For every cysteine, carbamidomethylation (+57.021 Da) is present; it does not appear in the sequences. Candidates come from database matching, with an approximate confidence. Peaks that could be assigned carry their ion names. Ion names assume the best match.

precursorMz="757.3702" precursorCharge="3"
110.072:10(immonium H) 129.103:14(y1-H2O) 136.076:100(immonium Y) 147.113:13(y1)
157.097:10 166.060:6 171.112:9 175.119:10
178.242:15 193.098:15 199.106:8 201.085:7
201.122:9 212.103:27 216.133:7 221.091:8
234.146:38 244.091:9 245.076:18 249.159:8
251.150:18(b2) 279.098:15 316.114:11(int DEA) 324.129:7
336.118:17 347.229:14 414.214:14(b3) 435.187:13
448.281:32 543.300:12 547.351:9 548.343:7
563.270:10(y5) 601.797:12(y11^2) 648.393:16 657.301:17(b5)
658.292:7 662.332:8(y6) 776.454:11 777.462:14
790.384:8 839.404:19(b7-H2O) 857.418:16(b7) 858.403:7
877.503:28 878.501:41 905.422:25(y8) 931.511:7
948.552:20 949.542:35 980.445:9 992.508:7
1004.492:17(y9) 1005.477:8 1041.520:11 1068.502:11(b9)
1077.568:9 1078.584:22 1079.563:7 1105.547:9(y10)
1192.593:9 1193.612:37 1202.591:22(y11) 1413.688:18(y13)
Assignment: IHYDQVTPNPTVDQVDEATK
Confidence: 99%
PTMs: none; Formula: C98H152N26O36; Calculated mass: 2269.0863 Da; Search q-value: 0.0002; Measured neutral mass: 2269.089 Da; Termini: one end was not made by the enzyme; Order not shown by the fragments: I1-H2, D4-Q5, V6-T7, P8-N9, D13-Q14, D16-T19

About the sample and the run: Derived from Moorella thermoacetica ATCC 39073. Conditions of this sample: strain: ATCC 39073. The proteins were cleaved with trypsin. Instrument and fragmentation method: Orbitrap Fusion Lumos, HCD.